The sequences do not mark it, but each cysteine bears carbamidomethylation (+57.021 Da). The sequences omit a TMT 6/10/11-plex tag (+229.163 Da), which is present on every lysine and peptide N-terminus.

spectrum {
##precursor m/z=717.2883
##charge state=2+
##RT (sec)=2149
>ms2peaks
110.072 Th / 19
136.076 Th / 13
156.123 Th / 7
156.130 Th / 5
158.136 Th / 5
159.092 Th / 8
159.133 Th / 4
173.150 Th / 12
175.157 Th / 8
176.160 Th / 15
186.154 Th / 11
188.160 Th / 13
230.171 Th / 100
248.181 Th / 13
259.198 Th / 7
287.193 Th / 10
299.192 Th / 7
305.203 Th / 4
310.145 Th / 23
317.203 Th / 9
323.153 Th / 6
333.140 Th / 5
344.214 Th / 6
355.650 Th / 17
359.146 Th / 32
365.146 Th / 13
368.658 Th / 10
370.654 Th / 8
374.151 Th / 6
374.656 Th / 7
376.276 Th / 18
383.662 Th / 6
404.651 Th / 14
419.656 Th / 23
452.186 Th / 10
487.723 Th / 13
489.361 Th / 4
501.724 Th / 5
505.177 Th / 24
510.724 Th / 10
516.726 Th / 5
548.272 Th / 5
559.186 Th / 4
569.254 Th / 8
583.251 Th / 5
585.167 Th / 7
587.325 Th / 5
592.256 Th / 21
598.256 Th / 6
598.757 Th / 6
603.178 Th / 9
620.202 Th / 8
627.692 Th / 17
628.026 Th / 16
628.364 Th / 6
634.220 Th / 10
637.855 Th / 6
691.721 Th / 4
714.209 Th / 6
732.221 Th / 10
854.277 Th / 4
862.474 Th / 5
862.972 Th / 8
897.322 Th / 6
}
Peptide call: unassigned
Precursor neutral mass: 1432.562 Da

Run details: The sample was sourced from Mus musculus. Experimental condition: strain: C57BL/6 background; material: tibialis anterior muscle; health: mixed: healthy and Duchenne muscular dystrophy models; time: 16 weeks of age; multiplexed genotypes: wild type, mdx, mdx52 (3 mice each); fraction: IEF fraction 45. The sample was digested using trypsin. The instrument was Q Exactive, and the fragmentation method was HCD.